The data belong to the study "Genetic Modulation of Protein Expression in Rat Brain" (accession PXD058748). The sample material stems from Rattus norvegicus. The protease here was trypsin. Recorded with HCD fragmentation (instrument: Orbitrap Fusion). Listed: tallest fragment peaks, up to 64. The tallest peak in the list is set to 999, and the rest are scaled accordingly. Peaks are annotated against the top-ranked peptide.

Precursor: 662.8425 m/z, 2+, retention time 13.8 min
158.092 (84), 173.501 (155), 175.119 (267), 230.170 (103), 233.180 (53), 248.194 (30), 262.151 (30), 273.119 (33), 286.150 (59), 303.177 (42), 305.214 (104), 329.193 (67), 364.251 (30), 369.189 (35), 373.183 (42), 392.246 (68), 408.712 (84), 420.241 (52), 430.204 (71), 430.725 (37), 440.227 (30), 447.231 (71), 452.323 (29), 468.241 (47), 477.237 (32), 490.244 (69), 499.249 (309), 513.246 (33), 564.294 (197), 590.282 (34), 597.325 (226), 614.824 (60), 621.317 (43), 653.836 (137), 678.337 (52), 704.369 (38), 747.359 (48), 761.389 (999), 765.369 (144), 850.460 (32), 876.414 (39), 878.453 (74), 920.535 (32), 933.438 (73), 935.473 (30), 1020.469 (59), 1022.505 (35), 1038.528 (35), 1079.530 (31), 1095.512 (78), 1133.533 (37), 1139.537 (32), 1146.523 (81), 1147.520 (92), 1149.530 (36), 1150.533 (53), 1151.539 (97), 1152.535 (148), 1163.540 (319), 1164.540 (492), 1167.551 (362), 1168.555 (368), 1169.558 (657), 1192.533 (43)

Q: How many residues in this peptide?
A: A total of 12 residues.

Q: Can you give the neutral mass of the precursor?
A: Neutral mass: 1323.670 Da; formula: (m/z − 1.00728) × 2.

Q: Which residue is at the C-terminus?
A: R = arginine.

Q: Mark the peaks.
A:
ion	m/z
y1 +R	175.12
y3 +GA	303.18
y5 +GS	447.23
y8 +GSL	704.37
y9 +G	761.39
y10 +D	876.41
y11 +G	933.44
b1 +[+304.2071]-S	392.25
b3 +GD	564.29
b4 +G	621.32
b5 +G	678.34
b6 +S	765.37
b7 +L	878.45
b8 +G	935.47
b9 +S	1022.51
b10 +G	1079.53
y1-NH3	158.09
y3-NH3	286.15
y4-NH3	373.18
y5-NH3	430.20
b6-H2O	747.36
a1	364.25
a7	850.46
p-H2O^2	653.84
int GSGA	273.12
tag ion	305.21

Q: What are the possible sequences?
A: [+304.2071]-SGDGGSLGSGAR - firm

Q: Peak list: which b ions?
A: b1, b3, b4, b5, b6, b7, b8, b9 and b10.